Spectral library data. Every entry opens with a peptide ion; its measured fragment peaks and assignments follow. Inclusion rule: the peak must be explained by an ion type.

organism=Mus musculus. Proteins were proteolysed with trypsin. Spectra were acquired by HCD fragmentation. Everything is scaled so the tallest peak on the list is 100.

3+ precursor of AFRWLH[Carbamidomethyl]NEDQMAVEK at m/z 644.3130
101.072 | 11 [Q immonium] / 102.056 | 17 [E immonium] / 104.053 | 18 [M immonium] / 110.072 | 39 [H immonium] / 120.081 | 32 [F immonium] / 129.103 | 100 [y1-H2O+] / 130.087 | 53 [y1-NH3+] / 147.113 | 56 [y1+] / 159.092 | 10 [W immonium] / 258.145 | 23 [y2-H2O+]
276.156 | 9 [y2+] / 375.218 | 7 [b3+] / 434.733 | 16 [b6++] / 491.755 | 9 [b7++] / 605.279 | 9 [b9-NH3++] / 613.789 | 33 [b9++] / 646.387 | 12 [a5+] / 669.309 | 10 [b10-NH3++] / 674.379 | 18 [b5+] / 677.819 | 53 [b10++]
743.338 | 13 [b11++] / 778.857 | 10 [b12++]
Estimated probability: 0.85

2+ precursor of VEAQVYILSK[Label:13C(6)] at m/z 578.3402
101.071 | 17 [Q immonium] / 102.055 | 29 [E immonium] / 135.122 | 10 [y1-H2O+] / 136.076 | 34 [Y immonium] / 153.133 | 22 [y1+] / 201.123 | 100 [a2+] / 211.108 | 5 [b2-H2O+] / 229.118 | 70 [b2+] / 240.165 | 30 [y2+] / 299.171 | 20 [int AQV]
300.154 | 6 [b3+] / 329.145 | 7 [int EAQ] / 353.248 | 22 [y3+] / 376.222 | 7 [int VYI] / 419.757 | 5 [y7-H2O++] / 462.234 | 6 [int AQVY] / 466.333 | 9 [y4+] / 629.394 | 8 [y5+] / 728.464 | 10 [y6+] / 856.524 | 6 [y7+]
927.561 | 8 [y8+]
Estimated probability: 0.99

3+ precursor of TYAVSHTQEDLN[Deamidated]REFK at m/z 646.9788
101.071 | 10 [Q immonium] / 110.072 | 17 [H immonium] / 120.081 | 5 [F immonium] / 129.102 | 11 [y1-H2O+] / 130.087 | 5 [y1-NH3+] / 136.076 | 31 [Y immonium] / 143.118 | 6 [int AV-CO] / 147.113 | 7 [y1+] / 171.113 | 2 [int AV] / 197.103 | 5 [int SH-CO]
207.113 | 5 [int YA-CO] / 225.098 | 15 [int SH] / 235.108 | 5 [int YA] / 237.123 | 100 [a2+] / 239.114 | 3 [int HT] / 258.145 | 3 [int AVS] / 265.118 | 20 [b2+] / 294.181 | 4 [y2+] / 308.136 | 2 [int SHT-H2O] / 326.146 | 3 [int SHT]
336.155 | 7 [b3+] / 395.204 | 3 [int AVSH] / 404.223 | 2 [y6++] / 579.325 | 10 [y4+] / 676.341 | 2 [y5-H2O+] / 677.329 | 1 [y5-NH3+] / 694.352 | 10 [y5+] / 700.335 | 3 [y11-H2O++] / 709.339 | 3 [y11++] / 743.848 | 3 [y12-H2O++]
752.853 | 5 [y12++] / 789.423 | 3 [y6-H2O+] / 802.389 | 3 [y13++] / 807.437 | 12 [y6+] / 828.902 | 5 [y14-H2O++] / 837.907 | 9 [y14++] / 922.465 | 4 [y7+] / 1051.501 | 3 [y8+] / 1179.560 | 3 [y9+] / 1262.592 | 1 [y10-H2O+]
1280.612 | 6 [y10+]
Estimated probability: 0.99